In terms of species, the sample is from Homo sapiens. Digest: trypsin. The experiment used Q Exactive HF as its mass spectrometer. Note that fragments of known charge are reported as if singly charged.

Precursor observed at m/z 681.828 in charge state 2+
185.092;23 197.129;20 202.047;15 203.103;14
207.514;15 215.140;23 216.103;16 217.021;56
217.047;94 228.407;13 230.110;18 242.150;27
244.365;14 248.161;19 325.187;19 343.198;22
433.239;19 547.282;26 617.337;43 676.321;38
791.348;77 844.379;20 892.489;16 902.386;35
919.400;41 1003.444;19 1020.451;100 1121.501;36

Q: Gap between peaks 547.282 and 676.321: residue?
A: Spacing 129.039 -> glutamate (E), residue mass 129.043.

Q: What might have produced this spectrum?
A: GALTTQDENGQTK - 0.99

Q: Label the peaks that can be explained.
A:
m/z 248.161: y2
m/z 433.239: y4
m/z 547.282: y5
m/z 676.321: y6
m/z 791.348: y7
m/z 919.400: y8
m/z 1020.451: y9
m/z 1121.501: y10
m/z 242.150: b3
m/z 343.198: b4
m/z 902.386: y8-NH3
m/z 1003.444: y9-NH3
m/z 325.187: b4-H2O
m/z 185.092: internal TT-H2O
m/z 197.129: internal LT-H2O
m/z 203.103: internal TT
m/z 215.140: internal LT
m/z 230.110: internal TQ

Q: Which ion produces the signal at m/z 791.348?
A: m/z 791.348 corresponds to y7, i.e. the last 7 residues (DENGQTK), charge 1+.

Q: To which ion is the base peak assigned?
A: The ion y9 gives the peak at m/z 1020.451; it corresponds to the last 9 residues (TQDENGQTK), charge 1+.